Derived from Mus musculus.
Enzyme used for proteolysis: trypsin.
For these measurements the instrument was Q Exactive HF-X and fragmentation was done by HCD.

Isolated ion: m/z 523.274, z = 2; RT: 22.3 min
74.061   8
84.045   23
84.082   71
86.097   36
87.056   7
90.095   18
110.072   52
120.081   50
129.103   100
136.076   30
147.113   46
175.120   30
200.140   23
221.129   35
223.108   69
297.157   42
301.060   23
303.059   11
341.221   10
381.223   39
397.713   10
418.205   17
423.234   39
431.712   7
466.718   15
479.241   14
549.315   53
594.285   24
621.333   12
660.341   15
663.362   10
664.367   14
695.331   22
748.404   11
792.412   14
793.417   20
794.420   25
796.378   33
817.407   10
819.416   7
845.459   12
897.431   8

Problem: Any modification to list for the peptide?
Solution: Yes, modified as follows: a heavy SILAC label on K10.

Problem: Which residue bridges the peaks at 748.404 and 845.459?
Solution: The spacing of 97.055 matches proline (P), whose residue mass is 97.053.

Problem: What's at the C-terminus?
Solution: That is lysine (K).

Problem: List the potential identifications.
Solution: EAPAQPAPEK[Label:13C(6)15N(2)] 0.99

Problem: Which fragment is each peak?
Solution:
84.045 imm(E-H2O)
381.223 y(3)
423.234 y(8)^2
549.315 y(5)
594.285 b(6)
660.341 y(6)-NH3
748.404 y(7)
845.459 y(8)

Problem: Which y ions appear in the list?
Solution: y3, y5, y7 and y8.

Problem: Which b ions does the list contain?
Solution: b6.

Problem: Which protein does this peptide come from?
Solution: Splicing factor 3A subunit 2 (Sf3a2, G3UVU2), residues 92 to 101.